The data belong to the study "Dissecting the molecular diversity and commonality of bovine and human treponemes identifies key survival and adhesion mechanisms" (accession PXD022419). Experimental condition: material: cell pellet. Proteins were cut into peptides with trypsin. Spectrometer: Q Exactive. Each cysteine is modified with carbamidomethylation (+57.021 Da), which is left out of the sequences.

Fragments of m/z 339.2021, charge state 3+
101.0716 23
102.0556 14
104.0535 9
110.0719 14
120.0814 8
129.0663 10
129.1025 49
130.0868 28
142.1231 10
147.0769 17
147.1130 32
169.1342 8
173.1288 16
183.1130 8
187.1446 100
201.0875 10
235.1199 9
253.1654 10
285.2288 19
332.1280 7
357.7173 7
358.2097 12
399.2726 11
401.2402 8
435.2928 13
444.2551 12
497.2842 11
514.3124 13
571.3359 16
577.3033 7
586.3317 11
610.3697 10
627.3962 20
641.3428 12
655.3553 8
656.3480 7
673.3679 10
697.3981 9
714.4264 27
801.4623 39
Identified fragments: 147.11 = y1 +K; 358.21 = y3 +PN; 514.31 = y4 +R; 627.40 = y5 +I; 714.43 = y6 +S; 357.72 = y6 2+; 801.46 = y7 +S; 129.10 = y1-H2O; 130.09 = y1-NH3; 497.28 = y4-NH3; 610.37 = y5-NH3; 697.40 = y6-NH3; 187.14 = a2; 401.24 = internal-LSSI; 444.26 = internal-SSIR
Proposed peptide: TLSSIRPNK
Est. probability: 99%
Other contenders: none
Modified residues: none; Elemental formula: C43H78N14O14; Theoretical neutral mass: 1014.5822 Da; Precursor error: +2.2 ppm; Explained intensity: 57%; Cleavages seen: 6 of 8; Source protein: Lipoprotein (HMPREF9195_00144, A0AA87TG13); Location: 185-193; Residues whose order the peaks leave open: T1-L2, P7-N8